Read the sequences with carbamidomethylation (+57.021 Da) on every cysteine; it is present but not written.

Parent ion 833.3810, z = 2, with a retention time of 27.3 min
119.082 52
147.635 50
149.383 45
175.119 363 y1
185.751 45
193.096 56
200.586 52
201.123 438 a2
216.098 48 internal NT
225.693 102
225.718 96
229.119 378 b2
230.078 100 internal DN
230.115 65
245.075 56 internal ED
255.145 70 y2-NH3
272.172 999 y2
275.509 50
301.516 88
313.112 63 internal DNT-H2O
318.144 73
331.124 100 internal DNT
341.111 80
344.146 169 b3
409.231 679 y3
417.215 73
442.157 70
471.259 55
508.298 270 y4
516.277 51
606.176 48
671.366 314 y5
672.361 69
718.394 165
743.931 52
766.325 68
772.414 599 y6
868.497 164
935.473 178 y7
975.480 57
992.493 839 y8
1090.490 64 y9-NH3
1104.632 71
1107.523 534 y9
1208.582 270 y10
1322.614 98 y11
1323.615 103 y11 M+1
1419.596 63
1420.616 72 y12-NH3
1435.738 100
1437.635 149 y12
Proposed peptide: VEDNTDGYTYVHPR
Reliability: 0.99
PTMs: none
Calculated monoisotopic mass: 1664.7431 Da
Error: +2.6 ppm
Intensity explained: 78%
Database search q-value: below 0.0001
Order taken from the database: V1-E2

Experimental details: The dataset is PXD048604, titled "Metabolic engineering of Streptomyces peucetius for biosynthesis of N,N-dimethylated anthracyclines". The sample comes from Streptomyces peucetius subsp. caesius. The proteins were cleaved with trypsin. These are HCD spectra acquired on Q Exactive HF.